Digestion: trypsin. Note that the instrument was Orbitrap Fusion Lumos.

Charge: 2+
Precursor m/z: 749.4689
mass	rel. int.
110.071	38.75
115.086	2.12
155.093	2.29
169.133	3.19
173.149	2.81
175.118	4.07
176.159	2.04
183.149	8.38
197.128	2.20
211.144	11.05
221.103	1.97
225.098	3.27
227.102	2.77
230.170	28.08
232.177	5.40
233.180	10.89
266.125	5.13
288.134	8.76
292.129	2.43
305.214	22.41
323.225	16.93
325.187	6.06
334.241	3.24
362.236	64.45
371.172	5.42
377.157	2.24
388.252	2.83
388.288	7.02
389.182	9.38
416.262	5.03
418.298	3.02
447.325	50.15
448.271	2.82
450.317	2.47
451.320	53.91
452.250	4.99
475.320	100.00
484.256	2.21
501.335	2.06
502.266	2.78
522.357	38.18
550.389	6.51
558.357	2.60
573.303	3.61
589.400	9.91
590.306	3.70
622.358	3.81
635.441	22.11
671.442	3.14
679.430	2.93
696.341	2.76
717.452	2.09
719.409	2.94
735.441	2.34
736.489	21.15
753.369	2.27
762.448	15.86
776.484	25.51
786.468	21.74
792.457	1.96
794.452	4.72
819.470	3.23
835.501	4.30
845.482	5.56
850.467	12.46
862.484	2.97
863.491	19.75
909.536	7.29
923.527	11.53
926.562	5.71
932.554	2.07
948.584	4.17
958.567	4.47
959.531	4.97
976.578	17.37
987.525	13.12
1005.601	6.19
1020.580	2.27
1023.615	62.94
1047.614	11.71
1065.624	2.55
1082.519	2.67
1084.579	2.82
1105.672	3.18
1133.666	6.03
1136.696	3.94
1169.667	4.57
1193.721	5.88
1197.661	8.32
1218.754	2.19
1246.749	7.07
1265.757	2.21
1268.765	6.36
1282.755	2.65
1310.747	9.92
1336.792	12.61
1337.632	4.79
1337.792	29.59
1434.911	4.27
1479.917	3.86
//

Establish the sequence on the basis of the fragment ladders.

Taking the precursor at m/z 749.4689 with its charge of 2+, we get a neutral mass of 1496.923 Da.

From the C-terminus, the y series, with water plus one proton (19.018) as its origin:
y1 451.320: +432.302 = K(+304.21)
y2 522.357: +71.037 = A
y3 635.441: +113.084 = L/I
y4 736.489: +101.048 = T
y5 926.562: +190.073 = W(+3.99)
y6 1023.615: +97.053 = P
y7 1136.696: +113.081 = L/I
From: last y ion; to: whole peptide (MH+); difference: 361.23 = G with the terminal +304.21

From a start of one proton (1.007), the b ions read from the N-terminal end:
b1 362.236: +361.229 = G with the terminal +304.21
b2 475.320: +113.084 = L/I
b4 762.448: +287.128 = a gap consistent with M + R, or T + W
b5 863.491: +101.043 = T
b6 976.578: +113.087 = L/I
b7 1047.614: +71.036 = A
Interval from the last b ion to the full peptide (MH+ less H2O): 432.31 = K(+304.21)

So the match is [TMTpro]-GLPW[Trp->Kynurenin]TLAK[TMTpro], and its mass works out to 1496.921 Da. Caveat: nothing in these steps tells L from I.

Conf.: 0.90
Identified fragments:
451.320  y1
522.357  y2
635.441  y3
736.489  y4
926.562  y5
1023.615  y6
1136.696  y7
362.236  b1
475.320  b2
762.448  b4
863.491  b5
976.578  b6
1047.614  b7
909.536  y5-NH3
1005.601  y6-H2O
845.482  b5-H2O
958.567  b6-H2O
334.241  a1
447.325  a2
835.501  a5
948.584  a6
183.149  int(LP-CO)
211.144  int(LP)
288.134  int(PW[Trp->Kynurenin])
292.129  int(W[Trp->Kynurenin]T)
371.172  int(PW[Trp->Kynurenin]T-H2O)
389.182  int(PW[Trp->Kynurenin]T)
502.266  int(LPW[Trp->Kynurenin]T)
573.303  int(PW[Trp->Kynurenin]TLA)
305.214  whole tag